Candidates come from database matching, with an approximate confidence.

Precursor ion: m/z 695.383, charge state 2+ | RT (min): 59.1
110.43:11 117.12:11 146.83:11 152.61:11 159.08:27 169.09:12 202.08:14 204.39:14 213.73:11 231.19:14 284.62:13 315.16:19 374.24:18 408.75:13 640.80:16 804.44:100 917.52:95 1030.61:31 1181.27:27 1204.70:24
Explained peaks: [(804.44, "y7+"), (917.52, "y8+"), (1030.61, "y9+"), (159.08, "b2+"), (315.16, "SNI internal"), (374.24, "y3+"), (202.08, "SN internal")]
Proposed sequence: SASNILTSELNIK
Chance of being right: 90%
Modifications: none
Theoretical neutral mass: 1388.7511 Da
Backbone bonds with an ion: 5 of 12
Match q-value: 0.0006
Source protein: Uncharacterized protein (GSPATT00001143001, A0CVX4)
Protein positions: 267-279
Residues the ladder does not order: S1-A2, S3-N4, T7-L10, N11-K13

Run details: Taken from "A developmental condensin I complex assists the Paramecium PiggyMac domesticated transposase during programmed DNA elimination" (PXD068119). The biological source of the sample is Paramecium tetraurelia. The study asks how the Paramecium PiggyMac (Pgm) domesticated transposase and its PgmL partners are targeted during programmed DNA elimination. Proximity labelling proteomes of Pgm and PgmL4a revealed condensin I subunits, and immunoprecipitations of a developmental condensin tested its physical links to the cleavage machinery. The proteins were cleaved with trypsin. Recorded on timsTOF Pro 2.